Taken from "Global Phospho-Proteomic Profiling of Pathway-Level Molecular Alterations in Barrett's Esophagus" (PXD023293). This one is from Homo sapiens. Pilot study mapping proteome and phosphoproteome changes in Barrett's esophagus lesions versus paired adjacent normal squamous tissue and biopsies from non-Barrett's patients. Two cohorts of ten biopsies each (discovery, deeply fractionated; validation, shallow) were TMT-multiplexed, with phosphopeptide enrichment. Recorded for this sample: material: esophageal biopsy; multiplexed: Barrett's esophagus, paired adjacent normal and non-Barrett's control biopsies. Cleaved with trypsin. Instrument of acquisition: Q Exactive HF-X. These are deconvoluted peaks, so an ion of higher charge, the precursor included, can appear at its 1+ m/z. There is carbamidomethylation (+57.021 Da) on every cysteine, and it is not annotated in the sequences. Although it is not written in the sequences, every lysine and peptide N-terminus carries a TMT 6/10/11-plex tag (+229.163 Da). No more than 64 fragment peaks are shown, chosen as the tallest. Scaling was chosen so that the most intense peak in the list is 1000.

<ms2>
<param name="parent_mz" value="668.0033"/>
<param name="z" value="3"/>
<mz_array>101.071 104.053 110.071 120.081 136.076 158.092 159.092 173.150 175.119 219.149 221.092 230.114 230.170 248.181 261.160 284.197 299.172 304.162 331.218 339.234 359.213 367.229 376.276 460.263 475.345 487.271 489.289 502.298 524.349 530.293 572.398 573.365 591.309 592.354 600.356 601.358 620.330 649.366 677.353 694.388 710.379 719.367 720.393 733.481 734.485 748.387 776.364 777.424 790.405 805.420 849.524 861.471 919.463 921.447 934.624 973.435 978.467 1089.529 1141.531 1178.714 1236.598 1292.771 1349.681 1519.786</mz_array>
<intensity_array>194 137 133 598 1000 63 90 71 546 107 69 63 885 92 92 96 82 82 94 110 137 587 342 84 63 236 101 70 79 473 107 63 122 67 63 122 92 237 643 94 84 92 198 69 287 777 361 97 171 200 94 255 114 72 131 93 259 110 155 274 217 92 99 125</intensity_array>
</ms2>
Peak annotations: y1 = 175.119, y5 = 591.309, y6 = 719.367, y7 = 790.405, y8 = 921.447, y9 = 978.467, y10 = 1141.531, b1 = 331.218, b3 = 489.289, b4 = 620.330, b5 = 677.353, b6 = 748.387, b7 = 861.471, y1-NH3 = 158.092, y11-H2O = 1236.598, a6 = 720.393, imm Q = 101.071, imm M = 104.053, imm Y = 136.076, cleaved tag = 230.170
Candidates:
- TTGMGAIYGMAQTTVDR: 0.99
PTMs: only the fixed ones
Calculated monoisotopic mass: 2000.9862 Da
Mass error: +0.9 ppm
Matched intensity: 47%
Backbone bonds with an ion: 12 of 16
Protein: Sphingosine-1-phosphate lyase 1 (SGPL1, O95470)
Residues: 519-535
Protein's organism: Homo sapiens
Residues whose order the peaks leave open: T2-G3, T13-D16